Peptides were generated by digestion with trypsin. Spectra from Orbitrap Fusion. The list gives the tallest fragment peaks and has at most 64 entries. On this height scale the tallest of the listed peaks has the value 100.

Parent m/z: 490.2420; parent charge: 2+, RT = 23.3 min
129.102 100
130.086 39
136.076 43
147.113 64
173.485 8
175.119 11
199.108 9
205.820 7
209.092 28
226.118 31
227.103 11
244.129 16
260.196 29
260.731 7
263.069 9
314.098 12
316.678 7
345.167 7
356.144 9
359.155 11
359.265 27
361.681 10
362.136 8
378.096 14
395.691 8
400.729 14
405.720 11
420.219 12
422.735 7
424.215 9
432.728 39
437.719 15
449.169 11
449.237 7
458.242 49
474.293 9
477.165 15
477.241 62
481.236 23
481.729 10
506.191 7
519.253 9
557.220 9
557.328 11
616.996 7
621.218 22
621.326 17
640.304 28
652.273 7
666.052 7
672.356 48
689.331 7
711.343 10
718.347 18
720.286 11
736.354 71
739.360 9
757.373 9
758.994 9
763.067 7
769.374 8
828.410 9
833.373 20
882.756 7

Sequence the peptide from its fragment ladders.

Precursor m/z = 490.2420, charge = 2+, neutral mass = 978.469 Da.

For the y series, read from the C-terminus and start from water plus a proton (19.018):
y1 147.113: +128.095 = K
y2 260.196: +113.083 = L/I
y3 359.265: +99.069 = V
y4 474.293: +115.028 = D
y5 621.326: +147.033 = M(+15.99)
y6 736.354: +115.028 = D
Going from the last y ion to the whole peptide (MH+): 243.12 = a mass that would fit D + K, or R + S

Take a proton (1.007) as the start and read the b series from the N-terminus:
b2 244.129: +243.122 = a mass that would fit D + K, or R + S
b3 359.155: +115.026 = D
b4 506.191: +147.036 = M(+15.99)
b5 621.218: +115.027 = D
b6 720.286: +99.068 = V
b7 833.373: +113.087 = L/I
From the final b ion to the full peptide (MH+, water subtracted): 128.09 = K

Combined: [gap 243.122]DM[Oxidation]DVLK. These steps give only the mass of each gap. I and L are not distinguished.

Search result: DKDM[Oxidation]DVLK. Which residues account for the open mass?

DK accounts for the 243.122 gap (calc. 243.122).
Calculated mass 978.469 Da; observed 978.469 Da.

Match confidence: high, 99%
What each peak is:
y1: 147.113
y2: 260.196
y3: 359.265
y4: 474.293
y5: 621.326
y6: 736.354
y7 2+: 432.728
b2: 244.129
b3: 359.155
b4: 506.191
b5: 621.218
b6: 720.286
b7: 833.373
y1-H2O: 129.102
y1-NH3: 130.086
y5-CH4SO: 557.328
y6-CH4SO: 672.356
y6-H2O: 718.347
y7-CH4SO 2+: 400.729
y7-NH3 2+: 424.215
b2-H2O: 226.118
b2-NH3: 227.103
b5-CH4SO: 557.220
b7-CH4SO: 769.374
prec-CH4SO 2+: 458.242
prec-H2O 2+: 481.236
prec-NH3 2+: 481.729
int DM[Oxidation]: 263.069
int M[Oxidation]DV: 362.136
int DM[Oxidation]D: 378.096
int DM[Oxidation]DV: 477.165